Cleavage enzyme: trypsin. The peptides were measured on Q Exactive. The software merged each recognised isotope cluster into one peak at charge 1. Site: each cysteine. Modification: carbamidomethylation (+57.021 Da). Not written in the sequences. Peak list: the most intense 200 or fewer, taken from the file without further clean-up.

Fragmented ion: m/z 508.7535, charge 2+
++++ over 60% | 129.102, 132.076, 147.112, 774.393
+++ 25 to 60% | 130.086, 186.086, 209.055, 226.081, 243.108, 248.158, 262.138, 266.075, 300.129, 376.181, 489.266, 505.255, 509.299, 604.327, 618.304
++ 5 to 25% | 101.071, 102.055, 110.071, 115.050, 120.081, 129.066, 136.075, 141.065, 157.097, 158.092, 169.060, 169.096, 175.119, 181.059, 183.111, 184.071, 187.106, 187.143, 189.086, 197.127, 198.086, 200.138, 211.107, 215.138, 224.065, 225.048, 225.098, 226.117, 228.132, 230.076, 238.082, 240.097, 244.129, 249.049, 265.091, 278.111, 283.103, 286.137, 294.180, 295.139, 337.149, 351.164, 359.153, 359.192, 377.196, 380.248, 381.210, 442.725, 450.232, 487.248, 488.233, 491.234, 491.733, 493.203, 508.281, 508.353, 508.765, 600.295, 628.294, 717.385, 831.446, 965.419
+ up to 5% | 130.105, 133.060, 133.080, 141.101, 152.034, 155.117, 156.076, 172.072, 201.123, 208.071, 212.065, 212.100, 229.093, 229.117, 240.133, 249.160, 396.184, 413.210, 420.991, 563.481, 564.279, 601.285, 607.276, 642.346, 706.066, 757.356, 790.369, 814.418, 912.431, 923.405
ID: NQGVEINDK
Match probability: 99%
Molecular formula: C41H69N13O17
Calculated mass: 1015.4934 Da
Precursor mass error: -1.0 ppm
Bonds covered: 7 of 8
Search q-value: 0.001
Peaks accounted for:
ion	m/z
y1 +K	147.112
y2 +D	262.138
y3 +N	376.181
y4 +I	489.266
y5 +E	618.304
y6^2+ +V	359.192
y7 +G	774.393
b2 +NQ	243.108
b3 +G	300.129
y1-H2O	129.102
y1-NH3	130.086
y2-H2O	244.129
y3-NH3	359.153
y5-H2O	600.295
y5-NH3	601.285
y8-H2O^2+	442.725
b2-H2O	225.098
b2-NH3	226.081
b3-NH3	283.103
int GVE	286.137
imm(Q)	101.071
imm(E)	102.055
y1-H2O iso1	130.105